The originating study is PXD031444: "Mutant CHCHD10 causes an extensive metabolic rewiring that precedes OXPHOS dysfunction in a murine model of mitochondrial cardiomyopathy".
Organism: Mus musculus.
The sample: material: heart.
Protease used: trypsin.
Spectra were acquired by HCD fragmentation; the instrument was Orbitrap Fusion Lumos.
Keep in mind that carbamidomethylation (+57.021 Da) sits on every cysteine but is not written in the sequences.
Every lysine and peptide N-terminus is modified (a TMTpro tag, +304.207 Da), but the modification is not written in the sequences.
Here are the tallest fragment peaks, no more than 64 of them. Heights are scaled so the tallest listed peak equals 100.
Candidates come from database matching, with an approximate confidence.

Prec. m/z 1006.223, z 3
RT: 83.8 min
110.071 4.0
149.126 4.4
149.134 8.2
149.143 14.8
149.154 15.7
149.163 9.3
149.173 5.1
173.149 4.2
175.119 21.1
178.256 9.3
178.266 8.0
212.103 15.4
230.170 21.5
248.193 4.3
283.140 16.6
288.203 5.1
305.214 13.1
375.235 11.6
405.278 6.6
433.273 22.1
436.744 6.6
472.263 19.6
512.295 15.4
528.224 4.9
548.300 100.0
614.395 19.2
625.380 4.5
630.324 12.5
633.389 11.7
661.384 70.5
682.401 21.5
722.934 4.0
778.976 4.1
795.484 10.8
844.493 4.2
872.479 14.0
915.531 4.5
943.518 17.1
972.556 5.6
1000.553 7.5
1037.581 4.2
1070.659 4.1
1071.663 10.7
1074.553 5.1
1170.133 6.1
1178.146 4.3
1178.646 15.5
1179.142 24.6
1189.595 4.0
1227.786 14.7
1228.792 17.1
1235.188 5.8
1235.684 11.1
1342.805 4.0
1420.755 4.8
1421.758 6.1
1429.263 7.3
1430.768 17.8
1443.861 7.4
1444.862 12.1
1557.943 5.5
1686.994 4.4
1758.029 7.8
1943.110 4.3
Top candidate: QDLPNAMNAAEITDKLGLHSLR isolated at M+1, probability 0.55; alternatively QDLPNAMN[+0.9840]AAEITDKLGLHSLR, probability 0.25; alternatively something unlisted, probability 0.20
A deamidated peptide is hard to tell from a heavier isotope of the unmodified one.
Observed mass: 3015.647 Da (M+1 peak)
Assigned peaks (best match):
ion	m/z
y1	175.119
y2	288.203
y3	375.235
y4	512.295
y5	625.380
y6	682.401
y7	795.484
y8	1227.786
y8(2+)	614.395
y9	1342.805
y10	1443.861
y11(2+)	778.976
y19(2+)	1178.146
b1	433.273
b2	548.300
b3	661.384
b5	872.479
b6	943.518
b7	1074.553
a1	405.278
a3	633.389
int PN	212.103
int PNA	283.140
int PNAMN	528.224
imm(H)	110.071
intact tag	305.214
y19(2+) iso1	1178.646
y19(2+) iso2	1179.142
y8 iso1	1228.792
y10 iso1	1444.862